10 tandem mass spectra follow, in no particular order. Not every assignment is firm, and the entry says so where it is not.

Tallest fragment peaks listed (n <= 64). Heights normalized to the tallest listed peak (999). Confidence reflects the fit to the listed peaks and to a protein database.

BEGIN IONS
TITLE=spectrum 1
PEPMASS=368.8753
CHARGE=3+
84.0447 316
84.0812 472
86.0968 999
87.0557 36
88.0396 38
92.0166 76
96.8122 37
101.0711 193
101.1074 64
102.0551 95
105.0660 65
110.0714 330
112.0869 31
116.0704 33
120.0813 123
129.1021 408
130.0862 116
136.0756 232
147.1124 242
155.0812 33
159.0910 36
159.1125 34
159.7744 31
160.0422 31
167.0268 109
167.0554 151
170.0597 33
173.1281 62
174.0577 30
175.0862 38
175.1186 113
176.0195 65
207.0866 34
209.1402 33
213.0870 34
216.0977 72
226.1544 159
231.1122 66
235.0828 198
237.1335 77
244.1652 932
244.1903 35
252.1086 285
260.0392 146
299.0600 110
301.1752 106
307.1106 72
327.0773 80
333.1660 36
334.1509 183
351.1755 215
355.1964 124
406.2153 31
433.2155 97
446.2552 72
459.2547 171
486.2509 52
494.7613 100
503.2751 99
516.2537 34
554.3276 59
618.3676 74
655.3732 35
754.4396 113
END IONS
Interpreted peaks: 147.1124 y1 +K, 244.1652 y2 +P, 459.2547 y4 +SQ, 655.3732 y6 +T[Dehydrated]L, 754.4396 y7 +V, 446.2552 y8²⁺ +H, 503.2751 y9²⁺ +N, 351.1755 b3 +VNH, 129.1021 y1-H2O, 130.0862 y1-NH3, 226.1544 y2-H2O, 355.1964 y3-NH3, 554.3276 y5-H2O, 494.7613 y9-NH3²⁺, 333.1660 b3-H2O, 334.1509 b3-NH3, 433.2155 b4-NH3, 516.2537 b5-NH3, 209.1402 int HV-CO, 216.0977 int SQ, 237.1335 int HV, 252.1086 int NH, 84.0447 Q-NH3 immonium, 84.0812 K-NH3 immonium, 86.0968 L/I immonium, 87.0557 N immonium, 101.0711 Q immonium, 101.1074 K immonium, 110.0714 H immonium
Call: VNHVT[Dehydrated]LSQPK, 80%; else another sequence or form, 20%

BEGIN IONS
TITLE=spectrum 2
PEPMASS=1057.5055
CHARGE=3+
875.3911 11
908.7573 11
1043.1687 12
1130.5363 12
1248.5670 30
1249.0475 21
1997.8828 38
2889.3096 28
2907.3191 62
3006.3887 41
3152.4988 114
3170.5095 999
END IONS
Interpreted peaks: 1130.5363 b18²⁺, 1248.5670 b20²⁺ +VD[Cation:Na], 2907.3191 b24-H2O, 3006.3887 b25-H2O, 3170.5095 prec
Call: GKWERPFEVKDTEEEDFHVDQVTTVK with a sodium ion in place of a proton (+21.982 Da) (unlocalised), 40%; else another sequence or form, 60%

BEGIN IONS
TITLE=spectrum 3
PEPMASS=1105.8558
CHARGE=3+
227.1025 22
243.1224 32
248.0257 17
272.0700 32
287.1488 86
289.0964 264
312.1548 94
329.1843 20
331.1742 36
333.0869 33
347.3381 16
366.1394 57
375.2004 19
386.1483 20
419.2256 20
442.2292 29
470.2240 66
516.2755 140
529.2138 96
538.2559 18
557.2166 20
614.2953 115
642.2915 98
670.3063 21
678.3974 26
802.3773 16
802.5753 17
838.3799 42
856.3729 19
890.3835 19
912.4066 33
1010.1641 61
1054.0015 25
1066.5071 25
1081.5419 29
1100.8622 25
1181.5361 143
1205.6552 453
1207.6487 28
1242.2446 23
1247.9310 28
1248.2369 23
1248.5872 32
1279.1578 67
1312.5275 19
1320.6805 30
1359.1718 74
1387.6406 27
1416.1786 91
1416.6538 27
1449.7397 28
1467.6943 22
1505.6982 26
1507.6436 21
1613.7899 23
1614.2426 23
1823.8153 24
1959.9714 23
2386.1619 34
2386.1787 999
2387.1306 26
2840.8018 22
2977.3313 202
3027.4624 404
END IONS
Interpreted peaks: 678.3974 y6, 1205.6552 y11, 1320.6805 y12 +D, 1959.9714 y18, 2386.1787 y22, 1416.1786 y26²⁺, 3027.4624 y28 +PV, 289.0964 b2 +C[Carbamidomethyl]Q, 386.1483 b3 +P, 272.0700 b2-NH3, 227.1025 int PE, 312.1548 int PVD, 333.0869 int DC[Carbamidomethyl]G, 642.2915 int PVDC[Carbamidomethyl]GI
Call: C[Carbamidomethyl]QPVDC[Carbamidomethyl]GIPESIEN[Ammonia-loss]GKVEDPESTLFGSVIR, 35%; else another sequence or form, 65%

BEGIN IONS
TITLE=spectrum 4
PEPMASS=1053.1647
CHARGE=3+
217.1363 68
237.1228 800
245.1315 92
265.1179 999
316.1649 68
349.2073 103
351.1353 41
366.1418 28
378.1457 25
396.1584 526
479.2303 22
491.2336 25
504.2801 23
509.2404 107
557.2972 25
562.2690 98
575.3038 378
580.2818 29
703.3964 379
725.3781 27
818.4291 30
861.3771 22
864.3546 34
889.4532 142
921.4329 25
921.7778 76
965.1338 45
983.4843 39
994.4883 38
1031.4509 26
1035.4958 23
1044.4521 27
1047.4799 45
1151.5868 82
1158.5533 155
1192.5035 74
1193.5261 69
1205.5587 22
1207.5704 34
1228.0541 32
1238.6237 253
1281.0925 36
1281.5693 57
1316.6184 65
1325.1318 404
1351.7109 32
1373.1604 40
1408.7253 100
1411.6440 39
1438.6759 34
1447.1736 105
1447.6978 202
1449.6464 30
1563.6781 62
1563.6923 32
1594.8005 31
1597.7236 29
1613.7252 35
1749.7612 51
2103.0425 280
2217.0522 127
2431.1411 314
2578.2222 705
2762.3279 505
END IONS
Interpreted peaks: 349.2073 y3 +TTK, 575.3038 y5 +PE, 703.3964 y6 +K, 818.4291 y7 +D, 889.4532 y8 +A, 1151.5868 y10 +VY, 1238.6237 y11 +S, 1351.7109 y12 +L, 1408.7253 y13 +G, 1594.8005 y14 +W, 983.4843 y17²⁺ +EKN, 2103.0425 y18 +D[Cation:Na], 2217.0522 y19 +N, 1158.5533 y20²⁺ +V, 2431.1411 y21 +D, 2578.2222 y22 +F, 1325.1318 y23²⁺ +A, 2762.3279 y24 +L, 1447.1736 y25²⁺ +M, 965.1338 y25³⁺, 265.1179 b2 +TY, 396.1584 b3 +M, 509.2404 b4 +L, 580.2818 b5 +A, 1192.5035 b10, 1449.6464 b12 +EK, 1563.6781 b13 +N, 1749.7612 b14 +W, 1228.0541 b21²⁺, 557.2972 y5-H2O, 1035.4958 y9-NH3, 1207.5704 y21-NH3²⁺, 1281.0925 y22-NH3²⁺, 1316.6184 y23-NH3²⁺, 1373.1604 y24-NH3²⁺, 1438.6759 y25-NH3²⁺, 378.1457 b3-H2O, 491.2336 b4-H2O, 562.2690 b5-H2O, 237.1228 a2, 1047.4799 prec-NH3³⁺, 217.1363 int ML-CO, 245.1315 int ML, 479.2303 int YMLA
Call: TYMLAFDVNDEKNWGLSVYADKPETTK + a sodium ion in place of a proton (+21.982 Da) (site open), 90%

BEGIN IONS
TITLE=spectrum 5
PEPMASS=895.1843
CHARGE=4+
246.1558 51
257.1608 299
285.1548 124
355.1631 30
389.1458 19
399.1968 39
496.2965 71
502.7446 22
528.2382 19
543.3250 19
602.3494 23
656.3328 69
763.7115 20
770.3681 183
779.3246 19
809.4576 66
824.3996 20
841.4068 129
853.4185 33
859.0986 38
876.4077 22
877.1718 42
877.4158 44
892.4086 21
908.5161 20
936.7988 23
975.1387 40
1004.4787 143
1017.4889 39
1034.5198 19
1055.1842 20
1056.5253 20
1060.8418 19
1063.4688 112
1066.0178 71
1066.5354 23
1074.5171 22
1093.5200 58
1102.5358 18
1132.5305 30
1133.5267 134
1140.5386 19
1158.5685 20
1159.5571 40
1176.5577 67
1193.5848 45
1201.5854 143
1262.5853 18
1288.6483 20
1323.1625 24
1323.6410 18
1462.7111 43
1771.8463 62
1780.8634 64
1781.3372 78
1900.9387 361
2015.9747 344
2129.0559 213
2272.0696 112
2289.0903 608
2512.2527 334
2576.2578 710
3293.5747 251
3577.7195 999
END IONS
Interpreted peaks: 246.1558 y2 +AR, 496.2965 y4 +HL, 770.3681 y6 +NC[Carbamidomethyl], 841.4068 y7 +A, 1004.4787 y8 +Y, 502.7446 y8²⁺, 1133.5267 y9 +E, 1900.9387 y16, 2015.9747 y17 +D, 2129.0559 y18 +L, 2289.0903 y19 +C[Carbamidomethyl], 763.7115 y19³⁺, 1201.5854 y20²⁺ +L, 1017.4889 y25³⁺, 3293.5747 y27 +NE, 285.1548 b2 +[Carbamidomethyl]-NL, 399.1968 b3 +N, 528.2382 b4 +E, 656.3328 b5 +K, 1063.4688 b8 +DYE, 1176.5577 b9 +L, 1158.5685 b19²⁺, 936.7988 b23³⁺, 824.3996 y7-NH3, 1056.5253 y18-NH3²⁺, 2272.0696 y19-NH3, 257.1608 a2, 3577.7195 prec, 389.1458 int C[Carbamidomethyl]LD
Call: [Carbamidomethyl]-NLNEKDYELLC[Carbamidomethyl]LDGTRKPVEEYANC[Carbamidomethyl]HLAR, 70%; else another sequence or form, 30%

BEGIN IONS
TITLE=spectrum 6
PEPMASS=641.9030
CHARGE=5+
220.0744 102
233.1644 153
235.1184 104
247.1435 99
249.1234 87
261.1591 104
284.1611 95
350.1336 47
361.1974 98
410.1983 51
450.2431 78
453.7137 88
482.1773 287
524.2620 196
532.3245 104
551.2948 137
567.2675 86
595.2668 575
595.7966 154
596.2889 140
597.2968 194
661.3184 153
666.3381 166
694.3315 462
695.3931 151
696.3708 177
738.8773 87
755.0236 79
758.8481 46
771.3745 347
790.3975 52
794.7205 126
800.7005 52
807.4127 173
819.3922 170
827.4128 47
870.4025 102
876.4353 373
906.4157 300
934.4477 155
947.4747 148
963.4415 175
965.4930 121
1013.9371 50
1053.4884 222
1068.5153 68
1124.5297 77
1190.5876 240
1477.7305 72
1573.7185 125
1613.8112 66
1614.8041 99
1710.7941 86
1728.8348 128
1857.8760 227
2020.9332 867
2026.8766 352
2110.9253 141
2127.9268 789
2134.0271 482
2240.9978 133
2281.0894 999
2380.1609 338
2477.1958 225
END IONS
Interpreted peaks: 361.1974 y2 +WR, 524.2620 y3 +Y, 661.3184 y4 +H, 819.3922 y6 +GT, 410.1983 y6²⁺, 906.4157 y7 +S, 453.7137 y7²⁺, 1053.4884 y8 +F, 1124.5297 y9 +A, 758.8481 y13²⁺, 1710.7941 y14 +H[Carbamidomethyl], 2026.8766 y17 +SDN, 1013.9371 y17²⁺, 2127.9268 y18 +T, 2240.9978 y19 +L, 482.1773 b4, 595.2668 b5 +L, 694.3315 b6 +V, 807.4127 b7 +L, 965.4930 b9 +SA, 2110.9253 y18-NH3, 876.4353 b8-H2O, 947.4747 b9-H2O, 1477.7305 b14-H2O, 1728.8348 b16-H2O, 1068.5153 b20-NH3²⁺, 220.0744 a2, 567.2675 a5, 666.3381 a6, 235.1184 int PH
Call: C[Carbamidomethyl]SPHLVLSALTSDNH[Carbamidomethyl]GATYAFSGTHYWR, 45%; else C[Carbamidomethyl]SPHLVLSALTSD[Carbamidomethyl]NHGATYAFSGTHYWR, 10%; else another sequence or form, 45%
The peaks do not settle the modification site.

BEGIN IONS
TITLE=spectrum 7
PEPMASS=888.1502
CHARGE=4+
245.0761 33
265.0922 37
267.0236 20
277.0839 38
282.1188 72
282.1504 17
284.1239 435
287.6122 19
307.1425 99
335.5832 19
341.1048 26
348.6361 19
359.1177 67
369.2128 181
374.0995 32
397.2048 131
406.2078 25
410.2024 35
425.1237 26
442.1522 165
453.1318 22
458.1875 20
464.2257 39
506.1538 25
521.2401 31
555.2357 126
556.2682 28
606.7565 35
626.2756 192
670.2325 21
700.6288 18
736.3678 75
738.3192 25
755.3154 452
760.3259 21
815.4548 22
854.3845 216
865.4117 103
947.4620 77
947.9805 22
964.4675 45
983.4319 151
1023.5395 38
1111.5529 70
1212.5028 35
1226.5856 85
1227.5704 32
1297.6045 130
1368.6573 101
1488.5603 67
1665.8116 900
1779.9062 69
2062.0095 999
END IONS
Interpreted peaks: 307.1425 y2 +C[Carbamidomethyl]K, 406.2078 y3 +V, 521.2401 y4 +D, 736.3678 y6 +SK, 865.4117 y7 +E, 964.4675 y8 +V, 1111.5529 y9 +F, 556.2682 y9²⁺, 1226.5856 y10 +D, 1297.6045 y11 +A, 1368.6573 y12 +A, 1665.8116 y15 +PSL, 947.4620 y17²⁺ +DL, 2062.0095 y19 +PA, 282.1188 b2 +[Carbamidomethyl]-SH, 442.1522 b3 +C[Carbamidomethyl], 555.2357 b4 +I, 626.2756 b5 +A, 755.3154 b6 +E, 854.3845 b7 +V, 983.4319 b8 +E, 1212.5028 b10 +ND, 606.7565 b10²⁺, 1488.5603 b12 +EM[Oxidation], 245.0761 int DE, 277.0839 int EM[Oxidation], 284.1239 int PAD, 359.1177 int END, 369.2128 int PSLA, 458.1875 int VEND, 506.1538 int NDEM[Oxidation]
Call: [Carbamidomethyl]-SHC[Carbamidomethyl]IAEVENDEM[Oxidation]PADLPSLAADFVESKDVC[Carbamidomethyl]K, 70%; else another sequence or form, 30%

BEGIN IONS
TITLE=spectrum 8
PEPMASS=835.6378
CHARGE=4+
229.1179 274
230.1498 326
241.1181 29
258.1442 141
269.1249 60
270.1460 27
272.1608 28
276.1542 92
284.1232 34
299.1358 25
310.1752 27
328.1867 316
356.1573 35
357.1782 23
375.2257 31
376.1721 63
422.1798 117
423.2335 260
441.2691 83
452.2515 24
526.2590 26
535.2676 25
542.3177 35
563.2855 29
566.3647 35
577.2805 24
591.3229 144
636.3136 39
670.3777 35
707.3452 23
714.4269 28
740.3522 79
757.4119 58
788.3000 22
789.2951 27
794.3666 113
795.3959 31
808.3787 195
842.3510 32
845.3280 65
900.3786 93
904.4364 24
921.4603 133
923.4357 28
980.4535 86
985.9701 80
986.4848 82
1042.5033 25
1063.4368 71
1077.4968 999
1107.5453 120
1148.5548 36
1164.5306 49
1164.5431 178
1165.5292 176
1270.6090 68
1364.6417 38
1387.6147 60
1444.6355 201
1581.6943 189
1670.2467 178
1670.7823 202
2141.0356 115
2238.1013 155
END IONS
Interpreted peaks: 276.1542 y2 +EK, 375.2257 y3 +V, 577.2805 y5 +SD, 740.3522 y6 +Y, 900.3786 y7 +C[Carbamidomethyl], 1063.4368 y8 +Y, 1387.6147 y11 +PNL, 1444.6355 y12 +G, 1581.6943 y13 +H, 904.4364 y15²⁺ +LI, 985.9701 y16²⁺ +Y, 1042.5033 y17²⁺ +L, 2141.0356 y18 +G, 2238.1013 y19 +P, 258.1442 b2 +[Carbamidomethyl]-SL, 526.2590 b5 +GPN, 842.3510 b8-H2O, 230.1498 a2, 269.1249 int GPN, 299.1358 int PNS, 356.1573 int GPNS
Call: [Carbamidomethyl]-SLGPNSC[Carbamidomethyl]SANGPGLYLIHGPNLYC[Carbamidomethyl]YSDVEK, 65%; else another sequence or form, 35%

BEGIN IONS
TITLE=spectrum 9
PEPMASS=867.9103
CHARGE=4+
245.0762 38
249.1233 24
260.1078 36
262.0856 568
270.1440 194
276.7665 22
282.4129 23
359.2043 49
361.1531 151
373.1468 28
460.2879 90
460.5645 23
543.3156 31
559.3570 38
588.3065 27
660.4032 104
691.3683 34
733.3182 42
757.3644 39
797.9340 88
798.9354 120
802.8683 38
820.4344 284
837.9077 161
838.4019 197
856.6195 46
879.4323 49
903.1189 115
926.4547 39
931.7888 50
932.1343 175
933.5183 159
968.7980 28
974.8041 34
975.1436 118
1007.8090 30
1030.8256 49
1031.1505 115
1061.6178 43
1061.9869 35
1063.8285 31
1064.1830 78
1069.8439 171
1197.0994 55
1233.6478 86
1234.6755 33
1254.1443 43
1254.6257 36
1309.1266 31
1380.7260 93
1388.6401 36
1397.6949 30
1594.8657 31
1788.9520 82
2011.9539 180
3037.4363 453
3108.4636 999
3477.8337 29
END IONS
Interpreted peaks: 460.2879 y4, 559.3570 y5 +V, 660.4032 y6 +T, 820.4344 y7 +C[Carbamidomethyl], 933.5183 y8 +L, 1061.6178 y9 +K, 1233.6478 y11 +GD, 1380.7260 y12 +F, 1594.8657 y14 +TL, 797.9340 y14²⁺, 1788.9520 y15 +H[Carbamidomethyl], 931.7888 y24³⁺, 974.8041 y25³⁺ +E, 3037.4363 y26 +D, 3108.4636 y27 +A, 1069.8439 y28³⁺ +V, 262.0856 b2 +TC[Carbamidomethyl], 361.1531 b3 +V, 245.0762 int DE, 260.1078 int C[Carbamidomethyl]V
Call: TC[Carbamidomethyl]VADESAENC[Carbamidomethyl]DKSLH[Carbamidomethyl]TLFGDKLC[Carbamidomethyl]TVATLR, 50%; else TC[Carbamidomethyl]VADESAENC[Carbamidomethyl]DK[Carbamidomethyl]SLHTLFGDKLC[Carbamidomethyl]TVATLR, 5%; else another sequence or form, 45%
The peaks do not settle the modification site.

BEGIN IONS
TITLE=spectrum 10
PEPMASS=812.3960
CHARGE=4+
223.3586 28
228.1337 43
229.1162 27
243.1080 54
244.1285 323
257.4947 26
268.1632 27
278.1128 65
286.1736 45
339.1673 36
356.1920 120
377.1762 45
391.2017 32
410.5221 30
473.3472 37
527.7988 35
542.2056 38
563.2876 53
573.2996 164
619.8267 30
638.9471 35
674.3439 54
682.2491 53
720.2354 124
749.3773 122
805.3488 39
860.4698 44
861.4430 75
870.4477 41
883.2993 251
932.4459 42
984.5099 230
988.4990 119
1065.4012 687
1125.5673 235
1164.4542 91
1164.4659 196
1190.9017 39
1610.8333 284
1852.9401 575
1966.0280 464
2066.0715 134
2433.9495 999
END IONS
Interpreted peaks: 377.1762 y3 +SDR, 573.2996 y5 +PV, 674.3439 y6 +T, 988.4990 y8 +EK[Carbamidomethyl], 1125.5673 y9 +H, 563.2876 y9²⁺, 619.8267 y10²⁺ +L, 749.3773 y12²⁺ +C[Carbamidomethyl]V, 1610.8333 y13 +L, 1852.9401 y15 +NQ, 1966.0280 y16 +L, 720.2354 b6, 883.2993 b7 +Y, 861.4430 y14-NH3²⁺, 1065.4012 b9-H2O, 1164.4659 b10-H2O, 228.1337 int LN, 243.1080 int NQ, 356.1920 int LNQ
Call: M[Oxidation]PC[Carbamidomethyl]AEDYLSVVLNQLC[Carbamidomethyl]VLHEK[Carbamidomethyl]TPVSDR, 20%; else M[Oxidation]PC[Carbamidomethyl]AEDYLSVVLNQLC[Carbamidomethyl]VLHE[Carbamidomethyl]KTPVSDR, 15%; else another sequence or form, 65%
The peaks do not settle the modification site.

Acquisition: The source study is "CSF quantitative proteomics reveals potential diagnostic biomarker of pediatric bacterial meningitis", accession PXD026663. This one is from Homo sapiens. Enzyme used for proteolysis: trypsin. The instrument used was Q Exactive. These are deconvoluted peaks, so an ion of higher charge, the precursor included, can appear at its 1+ m/z.